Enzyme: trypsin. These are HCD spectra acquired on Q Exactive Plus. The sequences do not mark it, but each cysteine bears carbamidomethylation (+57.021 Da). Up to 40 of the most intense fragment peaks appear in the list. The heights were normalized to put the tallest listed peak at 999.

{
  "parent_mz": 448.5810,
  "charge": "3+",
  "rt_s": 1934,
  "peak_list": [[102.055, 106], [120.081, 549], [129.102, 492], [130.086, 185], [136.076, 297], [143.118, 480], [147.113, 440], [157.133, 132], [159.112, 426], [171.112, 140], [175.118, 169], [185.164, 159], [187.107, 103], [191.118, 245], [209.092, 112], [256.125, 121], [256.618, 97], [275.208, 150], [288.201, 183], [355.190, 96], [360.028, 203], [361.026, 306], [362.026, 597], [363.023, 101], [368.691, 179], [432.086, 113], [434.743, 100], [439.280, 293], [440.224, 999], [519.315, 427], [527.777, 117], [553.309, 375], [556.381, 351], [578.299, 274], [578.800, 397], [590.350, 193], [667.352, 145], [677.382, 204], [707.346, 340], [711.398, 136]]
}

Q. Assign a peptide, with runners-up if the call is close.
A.
1. RPADINSASATIK 99%

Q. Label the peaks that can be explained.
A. 147.113: y1, 519.315: y5, 590.350: y6, 677.382: y7, 440.224: b4, 553.309: b5, 667.352: b6, 129.102: y1-H2O, 130.086: y1-NH3, 368.691: b7-H2O²⁺

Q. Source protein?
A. RING-type E3 ubiquitin transferase (Mp_6g01260, A0AAF6BMB9), residues 297 to 309; the same sequence is also encoded elsewhere (other genes: 1).